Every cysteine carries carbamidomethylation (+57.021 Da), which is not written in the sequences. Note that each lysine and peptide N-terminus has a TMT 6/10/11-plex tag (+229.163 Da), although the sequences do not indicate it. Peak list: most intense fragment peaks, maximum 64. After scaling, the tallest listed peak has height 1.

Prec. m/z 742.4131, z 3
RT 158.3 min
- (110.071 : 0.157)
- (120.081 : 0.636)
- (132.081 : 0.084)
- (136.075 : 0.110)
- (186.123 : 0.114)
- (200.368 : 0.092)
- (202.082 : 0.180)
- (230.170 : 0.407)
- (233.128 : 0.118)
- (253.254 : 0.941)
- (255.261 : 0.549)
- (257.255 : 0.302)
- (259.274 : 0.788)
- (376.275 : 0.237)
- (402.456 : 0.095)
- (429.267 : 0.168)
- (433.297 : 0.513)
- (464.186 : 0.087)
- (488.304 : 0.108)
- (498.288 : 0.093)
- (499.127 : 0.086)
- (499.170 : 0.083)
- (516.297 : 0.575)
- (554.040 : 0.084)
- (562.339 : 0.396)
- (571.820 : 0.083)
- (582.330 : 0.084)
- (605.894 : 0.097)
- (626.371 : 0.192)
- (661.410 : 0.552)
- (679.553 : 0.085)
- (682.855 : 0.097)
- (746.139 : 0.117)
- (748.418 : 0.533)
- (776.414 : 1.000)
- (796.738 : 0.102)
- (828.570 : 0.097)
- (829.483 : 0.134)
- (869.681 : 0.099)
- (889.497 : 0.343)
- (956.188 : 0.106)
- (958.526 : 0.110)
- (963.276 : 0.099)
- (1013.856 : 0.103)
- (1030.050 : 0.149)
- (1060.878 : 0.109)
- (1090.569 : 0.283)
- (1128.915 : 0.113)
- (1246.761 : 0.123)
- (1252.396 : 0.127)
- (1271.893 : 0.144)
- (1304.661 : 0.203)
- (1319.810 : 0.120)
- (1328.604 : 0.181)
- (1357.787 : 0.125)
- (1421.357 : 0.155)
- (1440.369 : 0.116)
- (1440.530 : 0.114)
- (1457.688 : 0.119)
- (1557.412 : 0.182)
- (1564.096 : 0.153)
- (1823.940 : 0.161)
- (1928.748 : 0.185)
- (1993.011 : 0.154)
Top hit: AQSPYLSNVDLFVEGK [99%]
Mass error: +1.3 ppm
Matched intensity: 45%
Cleavages seen: 10 of 15
Protein: NAD(+) kinase (MGAL_10B085767, A0A8B6E512)
Taxon: Mytilus galloprovincialis
Neutral mass: 2224.217 Da
Stretches of unproven order: A1-Q2, P4-Y5, S7-N8, V9-D10, L11-F12
What each peak is:
* 120.08 = immonium F
* 136.08 = immonium Y
* 230.17 = tag ion
* 376.28 = y1
* 429.27 = b2
* 433.30 = y2
* 488.30 = a3
* 498.29 = b3-H2O
* 516.30 = b3
* 562.34 = y3
* 661.41 = y4
* 748.42 = a5
* 776.41 = b5
* 889.50 = b6
* 958.53 = b7-H2O
* 1090.57 = b8
* 1304.66 = b10

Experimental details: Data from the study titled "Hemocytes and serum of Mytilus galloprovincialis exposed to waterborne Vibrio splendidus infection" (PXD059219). Sample organism: Mytilus galloprovincialis. The sample: run type: fraction series; material: hemocytes; tmt mix: 5 control and 5 Vibrio splendidus infected pools; fraction: high pH fraction 5. For digestion, trypsin was used. Note that the instrument was LTQ Orbitrap Elite.